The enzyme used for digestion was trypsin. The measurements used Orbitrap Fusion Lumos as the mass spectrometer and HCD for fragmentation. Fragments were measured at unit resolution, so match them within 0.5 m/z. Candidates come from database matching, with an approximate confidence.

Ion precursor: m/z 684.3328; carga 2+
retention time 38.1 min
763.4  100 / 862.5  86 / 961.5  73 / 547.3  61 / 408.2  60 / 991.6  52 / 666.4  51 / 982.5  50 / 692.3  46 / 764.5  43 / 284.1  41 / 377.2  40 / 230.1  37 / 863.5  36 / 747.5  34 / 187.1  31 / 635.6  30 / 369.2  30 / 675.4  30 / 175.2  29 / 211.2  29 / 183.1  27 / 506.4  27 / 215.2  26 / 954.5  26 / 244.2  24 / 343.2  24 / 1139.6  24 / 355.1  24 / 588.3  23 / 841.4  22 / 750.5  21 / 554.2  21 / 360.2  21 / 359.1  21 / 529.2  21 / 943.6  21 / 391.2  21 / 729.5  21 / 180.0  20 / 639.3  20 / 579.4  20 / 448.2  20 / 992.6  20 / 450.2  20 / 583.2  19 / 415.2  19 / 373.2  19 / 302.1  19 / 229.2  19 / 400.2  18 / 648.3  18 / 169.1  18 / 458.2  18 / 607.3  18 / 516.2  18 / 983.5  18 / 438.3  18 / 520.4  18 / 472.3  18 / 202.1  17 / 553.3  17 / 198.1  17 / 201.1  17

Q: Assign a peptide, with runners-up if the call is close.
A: NDFEVALEQFR
Estimated probability: 0.99

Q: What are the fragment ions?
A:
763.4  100 y6 / 862.5  86 y7 / 961.5  73 ? / 547.3  61 ? / 408.2  60 ? / 991.6  52 y8 / 666.4  51 ? / 982.5  50 ? / 692.3  46 y5 / 764.5  43 y6 13C / 284.1  41 ? / 377.2  40 b3 / 230.1  37 b2 / 863.5  36 y7 13C / 747.5  34 ? / 187.1  31 ? / 635.6  30 ? / 369.2  30 ? / 675.4  30 ? / 175.2  29 y1 / 211.2  29 ? / 183.1  27 ? / 506.4  27 b4 / 215.2  26 ? / 954.5  26 ? / 244.2  24 ? / 343.2  24 ? / 1139.6  24 ? / 355.1  24 ? / 588.3  23 b5-NH3 / 841.4  22 ? / 750.5  21 ? / 554.2  21 ? / 360.2  21 b3-NH3 / 359.1  21 b3-H2O / 529.2  21 ? / 943.6  21 ? / 391.2  21 ? / 729.5  21 ? / 180.0  20 ? / 639.3  20 ? / 579.4  20 y4 / 448.2  20 ? / 992.6  20 y8 13C / 450.2  20 y3 / 583.2  19 ? / 415.2  19 ? / 373.2  19 ? / 302.1  19 ? / 229.2  19 ? / 400.2  18 ? / 648.3  18 ? / 169.1  18 ? / 458.2  18 ? / 607.3  18 ? / 516.2  18 ? / 983.5  18 ? / 438.3  18 ? / 520.4  18 ? / 472.3  18 ? / 202.1  17 a2 / 553.3  17 ? / 198.1  17 ? / 201.1  17 ?

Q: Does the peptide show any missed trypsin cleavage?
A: There are none.

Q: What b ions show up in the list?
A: b2, b3 and b4.

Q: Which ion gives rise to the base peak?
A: At m/z 763.4: y6, corresponding to the last 6 residues (ALEQFR), charge 1+.